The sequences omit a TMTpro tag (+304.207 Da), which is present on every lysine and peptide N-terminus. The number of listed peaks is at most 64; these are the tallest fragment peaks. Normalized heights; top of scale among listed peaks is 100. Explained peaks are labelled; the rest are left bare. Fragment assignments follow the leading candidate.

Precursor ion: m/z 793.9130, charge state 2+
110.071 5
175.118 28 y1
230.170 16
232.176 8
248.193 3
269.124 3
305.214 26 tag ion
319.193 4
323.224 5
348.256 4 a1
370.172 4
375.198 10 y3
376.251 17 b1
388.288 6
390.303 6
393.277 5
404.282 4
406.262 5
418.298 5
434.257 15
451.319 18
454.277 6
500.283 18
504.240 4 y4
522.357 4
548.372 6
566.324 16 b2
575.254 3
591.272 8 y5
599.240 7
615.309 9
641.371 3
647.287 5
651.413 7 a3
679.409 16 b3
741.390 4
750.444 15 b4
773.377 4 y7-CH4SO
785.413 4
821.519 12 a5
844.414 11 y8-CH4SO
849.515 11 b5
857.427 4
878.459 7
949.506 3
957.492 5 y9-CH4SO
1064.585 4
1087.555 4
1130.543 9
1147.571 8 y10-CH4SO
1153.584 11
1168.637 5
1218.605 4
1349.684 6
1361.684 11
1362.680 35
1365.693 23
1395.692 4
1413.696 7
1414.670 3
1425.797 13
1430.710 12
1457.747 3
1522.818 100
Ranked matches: {"AW[Trp->Kynurenin]IAVM[Oxidation]SEAER": 0.90}
PTMs: oxidation to kynurenine on W2 and oxidation on M6 | Calculated mass: 1585.8095 Da | Precursor error: +1.2 ppm | Source protein: Protein kinase C and casein kinase substrate in neurons protein 2 (Pacsin2, Q9WVE8) | Taxon: Mus musculus | Precursor neutral mass: 1585.811 Da | Stretches of unproven order: A9-E10

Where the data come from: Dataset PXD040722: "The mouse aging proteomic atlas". The sample was obtained from Mus musculus. The protease used was trypsin. MS instrument: Orbitrap Fusion Lumos.